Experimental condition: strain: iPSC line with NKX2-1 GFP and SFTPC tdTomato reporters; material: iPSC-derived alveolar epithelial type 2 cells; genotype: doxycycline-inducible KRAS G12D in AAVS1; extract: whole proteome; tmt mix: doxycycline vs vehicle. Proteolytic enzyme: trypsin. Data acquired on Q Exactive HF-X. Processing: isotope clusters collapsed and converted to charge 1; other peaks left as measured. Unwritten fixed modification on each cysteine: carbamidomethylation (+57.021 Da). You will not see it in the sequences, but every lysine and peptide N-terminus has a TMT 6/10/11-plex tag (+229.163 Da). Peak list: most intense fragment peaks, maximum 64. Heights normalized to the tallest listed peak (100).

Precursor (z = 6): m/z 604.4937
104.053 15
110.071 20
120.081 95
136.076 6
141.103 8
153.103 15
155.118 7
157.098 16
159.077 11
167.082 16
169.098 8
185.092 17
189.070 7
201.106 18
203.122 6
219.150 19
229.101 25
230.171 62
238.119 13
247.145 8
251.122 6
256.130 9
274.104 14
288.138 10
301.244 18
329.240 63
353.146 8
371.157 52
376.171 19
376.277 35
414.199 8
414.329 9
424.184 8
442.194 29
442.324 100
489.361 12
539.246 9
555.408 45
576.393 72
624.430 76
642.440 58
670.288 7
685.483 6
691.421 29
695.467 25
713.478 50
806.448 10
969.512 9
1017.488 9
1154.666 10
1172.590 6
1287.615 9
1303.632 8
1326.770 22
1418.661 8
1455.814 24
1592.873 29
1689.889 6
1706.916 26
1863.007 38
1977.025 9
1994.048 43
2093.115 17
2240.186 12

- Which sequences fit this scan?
  VIISAPSADAPMFVMGVNHEKYDN[Deamidated]SLK (very high, 99%)

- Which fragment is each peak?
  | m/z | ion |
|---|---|
| 104.053 | imm(M) |
| 110.071 | imm(H) |
| 120.081 | imm(F) |
| 136.076 | imm(Y) |
| 141.103 | int. AP-28 |
| 157.098 | int. GV |
| 159.077 | int. SA |
| 167.082 | int. PS-18 |
| 169.098 | int. AP |
| 185.092 | int. PS |
| 189.070 | int. MG |
| 201.106 | int. PM-28 |
| 219.150 | int. FV-28 |
| 229.101 | int. PM |
| 230.171 | tag ion |
| 238.119 | int. SAP-18 |
| 247.145 | int. FV |
| 256.130 | int. SAP |
| 274.104 | int. SAD |
| 288.138 | int. VMG |
| 301.244 | a(1) |
| 329.240 | b(1) |
| 371.157 | int. PSAD |
| 376.171 | int. PMF |
| 376.277 | y(1) |
| 414.329 | a(2) |
| 442.194 | int. PSADA |
| 442.324 | b(2) |
| 489.361 | y(2) |
| 539.246 | int. PSADAP |
| 555.408 | b(3) |
| 576.393 | y(3) |
| 624.430 | b(4)-18 |
| 642.440 | b(4) |
| 685.483 | a(5) |
| 691.421 | y(4) |
| 695.467 | b(5)-18 |
| 713.478 | b(5) |
| 806.448 | y(5) |
| 969.512 | y(6) |
| 1154.666 | b(10) |
| 1326.770 | y(7) |
| 1455.814 | y(8) |
| 1592.873 | y(9) |
| 1689.889 | y(10)-17 |
| 1706.916 | y(10) |
| 1863.007 | y(12) |
| 1977.025 | y(13)-17 |
| 1994.048 | y(13) |
| 2093.115 | y(14) |
| 2240.186 | y(15) |

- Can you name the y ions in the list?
  y1, y2, y3, y4, y5, y6, y7, y8, y9, y10, y12, y13, y14 and y15.